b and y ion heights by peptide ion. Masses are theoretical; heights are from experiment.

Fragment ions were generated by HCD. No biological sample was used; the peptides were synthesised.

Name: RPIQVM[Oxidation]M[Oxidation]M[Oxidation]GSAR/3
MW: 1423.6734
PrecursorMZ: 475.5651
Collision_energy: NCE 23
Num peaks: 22
175.119 13 y1
248.156 27 b4^2
254.161 25 b2
269.126 13 y5^2
297.690 24 b5^2
333.188 12 y3
342.644 42 y6^2
367.245 47 b3
371.207 89 b6^2
390.210 100 y4
416.162 57 y7^2
444.725 54 b7^2
465.696 31 y8^2
495.304 82 b4
518.243 28 b8^2
529.725 20 y9^2
537.245 52 y5
546.754 10 b9^2
594.372 67 b5
684.280 80 y6
741.408 42 b6
831.316 34 y7

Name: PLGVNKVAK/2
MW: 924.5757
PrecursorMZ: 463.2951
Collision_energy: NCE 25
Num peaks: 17
147.113 8 y1
211.144 29 b2
218.150 7 y2
268.166 5 b3
317.218 2 y3
358.227 5 y7^2
367.234 4 b4
390.242 2 b8^2
414.769 15 y8^2
481.277 1 b5
559.356 10 y5
609.372 4 b6
658.425 4 y6
708.440 6 b7
715.446 100 y7
779.477 10 b8
828.530 28 y8

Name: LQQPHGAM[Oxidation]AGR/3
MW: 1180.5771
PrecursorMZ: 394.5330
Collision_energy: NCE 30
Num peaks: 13
175.119 12 y1
232.140 6 y2
242.150 35 b2
303.178 15 y3
358.169 100 y7^2
370.208 4 b3
406.695 59 y8^2
450.213 12 y4
521.250 12 y5
534.754 2 y10^2
578.271 72 y6
715.330 31 y7
812.383 54 y8

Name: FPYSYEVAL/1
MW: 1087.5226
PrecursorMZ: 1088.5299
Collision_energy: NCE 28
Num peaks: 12
203.139 2 y2
245.128 20 b2
302.207 2 y3
408.192 23 b3
431.250 1 y4
495.224 28 b4
658.287 19 b5
681.345 1 y6
787.330 100 b6
886.398 69 b7
941.461 8 y8
957.435 37 b8

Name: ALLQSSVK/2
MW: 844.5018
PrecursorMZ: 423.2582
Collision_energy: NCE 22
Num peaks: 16
147.113 3 y1
185.128 50 b2
246.181 1 y2
274.656 1 y5^2
298.213 6 b3
331.198 30 y6^2
333.213 2 y3
387.740 11 y7^2
420.245 14 y4
426.271 1 b4
513.303 1 b5
548.304 30 y5
600.335 1 b6
661.388 100 y6
699.404 1 b7
774.472 3 y7